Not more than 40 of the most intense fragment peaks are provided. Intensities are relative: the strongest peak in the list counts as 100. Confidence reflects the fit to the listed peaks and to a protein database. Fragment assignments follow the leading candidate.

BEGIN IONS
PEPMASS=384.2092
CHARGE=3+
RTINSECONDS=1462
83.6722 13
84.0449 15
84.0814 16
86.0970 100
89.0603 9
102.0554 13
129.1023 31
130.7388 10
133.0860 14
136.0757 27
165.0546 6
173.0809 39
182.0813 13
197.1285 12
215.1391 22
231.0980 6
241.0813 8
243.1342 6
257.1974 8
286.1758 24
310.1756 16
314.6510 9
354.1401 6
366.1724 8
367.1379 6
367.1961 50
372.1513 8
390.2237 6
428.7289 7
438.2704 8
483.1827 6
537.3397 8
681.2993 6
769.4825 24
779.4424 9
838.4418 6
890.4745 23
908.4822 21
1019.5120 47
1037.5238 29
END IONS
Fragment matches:
182.0813  y1
310.1756  y2
438.2704  y3
537.3397  y4
779.4424  y6
390.2237  y6^2
908.4822  y7
1037.5238  y8
243.1342  b2
890.4745  y7-18
1019.5120  y8-18
215.1391  a2
257.1974  internal-KK
354.1401  internal-ENQ-18
372.1513  internal-ENQ
84.0449  imm E-18
84.0814  imm K-17
86.0970  imm L/I
102.0554  imm E
136.0757  imm Y
Ranking:
1. LEENQVKKY [0.99]
Modifications: none
Elemental formula: C51H83N13O17
Monoisotopic mass: 1149.6030 Da
Error: +2.4 ppm
Matched intensity: 58%
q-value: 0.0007
Protein match: Structural maintenance of chromosomes protein 1A (SMC1A, Q14683)
Organism: Homo sapiens
Neutral mass: 1149.606 Da

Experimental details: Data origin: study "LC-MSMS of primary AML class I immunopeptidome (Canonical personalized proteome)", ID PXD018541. The analysed material came from Homo sapiens. The study sought tumor-specific antigens for an anti-leukemia vaccine by deep profiling of MHC class I-presented peptides from primary acute myeloid leukemia samples of 19 patients. Immunopeptidomes were searched against personalized canonical proteomes derived from each patient's RNA sequencing. One patient sample was expanded as a xenograft tumor in immunodeficient mice. Sample conditions: material: leukemic blasts; clinical group: acute myeloid leukemia; extract: MHC class I peptides. The workflow contained no protease digestion step. MS instrument: Q Exactive HF.